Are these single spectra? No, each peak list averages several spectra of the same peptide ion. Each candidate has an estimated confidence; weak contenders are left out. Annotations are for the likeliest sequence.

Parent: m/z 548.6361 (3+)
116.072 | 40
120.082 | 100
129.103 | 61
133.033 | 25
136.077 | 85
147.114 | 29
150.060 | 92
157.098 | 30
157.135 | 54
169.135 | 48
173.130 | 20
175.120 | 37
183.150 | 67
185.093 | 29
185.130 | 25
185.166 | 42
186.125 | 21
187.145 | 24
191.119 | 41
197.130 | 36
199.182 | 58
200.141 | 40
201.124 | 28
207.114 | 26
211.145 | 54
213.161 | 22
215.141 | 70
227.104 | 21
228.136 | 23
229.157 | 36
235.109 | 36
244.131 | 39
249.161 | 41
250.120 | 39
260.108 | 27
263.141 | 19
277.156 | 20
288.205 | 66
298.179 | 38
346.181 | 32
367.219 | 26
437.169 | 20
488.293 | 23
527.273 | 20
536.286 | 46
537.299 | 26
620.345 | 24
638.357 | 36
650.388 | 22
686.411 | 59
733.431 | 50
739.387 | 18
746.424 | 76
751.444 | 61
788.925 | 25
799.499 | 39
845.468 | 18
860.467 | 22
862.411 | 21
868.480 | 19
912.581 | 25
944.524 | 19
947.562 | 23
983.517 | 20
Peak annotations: [(175.120, "y(1)"), (536.286, "y(4)"), (746.424, "y(6)"), (860.467, "y(7)"), (537.299, "y(9)^2"), (260.108, "b(3)"), (136.077, "immonium Y")]
Possible identities:
* AGMIVVNVNPLYTPR (90%)
PTMs: none
Calculated mass: 1642.8865 Da
From protein: Long-chain-fatty-acid--CoA ligase (fadD, P69451)
Residues: 97-111
Protein's organism: Escherichia coli
Residues the ladder does not order: A1-M3, I4-V6, N7-V8, P10-L11, Y12-P14

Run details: In terms of species, the sample is from Escherichia coli. Fragmentation method: HCD.